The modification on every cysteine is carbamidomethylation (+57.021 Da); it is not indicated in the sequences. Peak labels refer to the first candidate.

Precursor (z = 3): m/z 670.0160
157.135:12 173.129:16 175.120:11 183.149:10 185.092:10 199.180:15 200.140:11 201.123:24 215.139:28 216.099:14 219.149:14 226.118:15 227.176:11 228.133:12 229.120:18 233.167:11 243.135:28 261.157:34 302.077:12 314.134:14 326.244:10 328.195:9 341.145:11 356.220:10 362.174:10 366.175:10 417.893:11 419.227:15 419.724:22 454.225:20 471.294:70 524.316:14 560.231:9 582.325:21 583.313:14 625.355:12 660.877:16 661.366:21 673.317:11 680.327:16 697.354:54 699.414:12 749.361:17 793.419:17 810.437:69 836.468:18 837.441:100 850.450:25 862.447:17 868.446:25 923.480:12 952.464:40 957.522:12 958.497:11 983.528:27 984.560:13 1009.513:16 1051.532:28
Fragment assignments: y4 = 524.316; y5 = 625.355; y7 = 837.441; y7(2+) = 419.227; y8 = 952.464; y9 = 1051.532; b2 = 229.120; b5 = 583.313; b6 = 697.354; b7 = 810.437; b8 = 957.522; b6-NH3 = 680.327; b7-NH3 = 793.419; a2 = 201.123; int. FVD = 362.174
Proposed peptides:
1. DLKPENIFVDPDTYTLK | high, 99%
PTMs: none; Molecular formula: C92H142N20O30; Calculated monoisotopic mass: 2007.0201 Da; Bond coverage: 9 of 16; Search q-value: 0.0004; Precursor neutral mass: 2007.026 Da; Residues whose order the peaks leave open: D1-L2, K3-E5, P11-D12, Y14-K17

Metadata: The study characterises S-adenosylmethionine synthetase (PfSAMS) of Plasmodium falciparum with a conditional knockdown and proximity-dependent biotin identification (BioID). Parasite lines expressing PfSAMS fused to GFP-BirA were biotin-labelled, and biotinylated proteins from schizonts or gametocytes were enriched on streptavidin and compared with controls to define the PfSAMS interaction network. The sample: organism: Plasmodium falciparum; strain: NF54; extract: streptavidin pull-down of biotinylated proteins; method: nanoLC-MS/MS Orbitrap Exploris 480 DDA positive mode. Enzyme used for proteolysis: trypsin. Precursors were fragmented using HCD.